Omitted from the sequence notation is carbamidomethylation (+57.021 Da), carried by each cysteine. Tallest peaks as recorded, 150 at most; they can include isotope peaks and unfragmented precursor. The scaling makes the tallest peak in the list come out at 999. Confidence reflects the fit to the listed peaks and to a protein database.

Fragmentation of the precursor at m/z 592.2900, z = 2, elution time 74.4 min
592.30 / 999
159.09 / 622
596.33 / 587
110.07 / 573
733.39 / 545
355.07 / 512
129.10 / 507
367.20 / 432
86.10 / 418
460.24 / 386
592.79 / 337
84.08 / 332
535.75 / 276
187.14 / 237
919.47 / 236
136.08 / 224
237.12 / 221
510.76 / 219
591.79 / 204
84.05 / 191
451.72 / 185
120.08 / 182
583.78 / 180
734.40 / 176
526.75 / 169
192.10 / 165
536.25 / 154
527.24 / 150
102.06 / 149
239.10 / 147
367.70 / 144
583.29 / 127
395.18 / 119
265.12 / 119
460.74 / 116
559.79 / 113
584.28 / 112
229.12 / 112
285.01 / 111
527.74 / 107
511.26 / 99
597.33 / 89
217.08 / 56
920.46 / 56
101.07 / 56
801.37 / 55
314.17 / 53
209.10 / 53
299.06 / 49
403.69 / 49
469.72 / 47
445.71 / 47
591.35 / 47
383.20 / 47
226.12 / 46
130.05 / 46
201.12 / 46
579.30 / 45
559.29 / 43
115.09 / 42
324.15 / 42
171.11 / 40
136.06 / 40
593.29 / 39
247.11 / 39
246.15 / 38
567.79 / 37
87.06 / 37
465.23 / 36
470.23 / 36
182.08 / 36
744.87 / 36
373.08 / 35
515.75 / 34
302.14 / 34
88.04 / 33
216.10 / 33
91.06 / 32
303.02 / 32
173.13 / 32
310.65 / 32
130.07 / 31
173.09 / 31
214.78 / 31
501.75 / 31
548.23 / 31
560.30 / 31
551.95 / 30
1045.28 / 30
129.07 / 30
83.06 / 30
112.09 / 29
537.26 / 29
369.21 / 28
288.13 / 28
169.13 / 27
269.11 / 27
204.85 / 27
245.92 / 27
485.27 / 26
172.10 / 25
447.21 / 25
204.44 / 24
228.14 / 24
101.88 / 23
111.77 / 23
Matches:
  YTWHGRHNL, 0.90
Modified residues: none | Formula: C54H74N18O13 | Theoretical neutral mass: 1182.5683 Da | Precursor error: -2.4 ppm | Share of listed intensity explained: 59% | Precursor neutral mass: 1182.565 Da | Stretches of unproven order: G5-R6
Annotation: 86.10 (L/I immonium); 87.06 (N immonium); 110.07 (H immonium); 112.09 (R-NH3 immonium); 136.08 (Y immonium); 159.09 (W immonium); 228.14 (y2-H2O); 229.12 (y2-NH3); 237.12 (a2); 246.15 (y2); 247.11 (b2-H2O); 265.12 (b2); 288.13 (internal TW); 324.15 (internal WH); 367.20 (y6 2+); 367.70 (y6 2+ 13C); 383.20 (y3); 451.72 (y7-NH3 2+); 460.24 (y7 2+); 460.74 (y7 2+ 13C); 465.23 (internal GRHN); 469.72 (b7 2+); 470.23 (b7 2+ 13C); 501.75 (y8-H2O 2+); 510.76 (y8 2+); 511.26 (y8 2+ 13C); 526.75 (b8 2+); 579.30 (y5-NH3); 583.29 (precursor-H2O 2+); 583.78 (precursor-NH3 2+); 592.30 (precursor 2+); 592.79 (precursor 2+ 13C); 593.29 (precursor 2+ 13C2); 596.33 (y5); 597.33 (y5 13C); 733.39 (y6); 734.40 (y6 13C); 801.37 (b6); 919.47 (y7)

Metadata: Sample origin: Homo sapiens. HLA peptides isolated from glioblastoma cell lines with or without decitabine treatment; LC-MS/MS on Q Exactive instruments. Sample conditions: material: glioblastoma cell line cells. The method of fragmentation was HCD.